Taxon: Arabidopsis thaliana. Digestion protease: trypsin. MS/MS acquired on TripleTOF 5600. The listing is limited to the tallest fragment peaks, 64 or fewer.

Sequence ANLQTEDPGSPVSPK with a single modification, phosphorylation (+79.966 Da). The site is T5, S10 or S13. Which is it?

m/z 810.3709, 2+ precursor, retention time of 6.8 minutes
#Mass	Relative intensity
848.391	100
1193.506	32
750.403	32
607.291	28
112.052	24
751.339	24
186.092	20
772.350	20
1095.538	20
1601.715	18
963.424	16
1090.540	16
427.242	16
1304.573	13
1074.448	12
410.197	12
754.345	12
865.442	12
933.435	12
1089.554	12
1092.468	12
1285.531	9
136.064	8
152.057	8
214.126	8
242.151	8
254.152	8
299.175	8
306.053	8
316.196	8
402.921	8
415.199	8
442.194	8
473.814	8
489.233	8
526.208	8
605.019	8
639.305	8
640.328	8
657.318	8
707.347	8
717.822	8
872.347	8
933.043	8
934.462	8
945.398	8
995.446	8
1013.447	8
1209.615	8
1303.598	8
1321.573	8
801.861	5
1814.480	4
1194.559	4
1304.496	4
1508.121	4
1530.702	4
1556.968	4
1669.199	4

On the basis of y5 at 607.291 and b10 at 1013.447, the site that fits is S13, not S10. There is a fit between y5 at 607.291, y7 at 751.339 and y8 at 848.391 and S13, and none between y5 at 607.291, y7 at 751.339 and y8 at 848.391 and T5. ANLQTEDPGSPVS[Phospho]PK, modified at S13.

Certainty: 95%
Annotation: y5 = 607.291 | y7 = 751.339 | y8 = 848.391 | y9 = 963.424 | y10 = 1092.468 | y11 = 1193.506 | y12 = 1321.573 | y13(2+) = 717.822 | b3 = 299.175 | b6 = 657.318 | b7 = 772.350 | b10 = 1013.447 | y8-98 = 750.403 | y9-98 = 865.442 | y9-18 = 945.398 | y10-18 = 1074.448 | y11-98 = 1095.538 | y14-18 = 1530.702 | b4-17 = 410.197 | b6-18 = 639.305 | b7-18 = 754.345 | b10-18 = 995.446 | p-17(2+) = 801.861 | int LQ = 242.151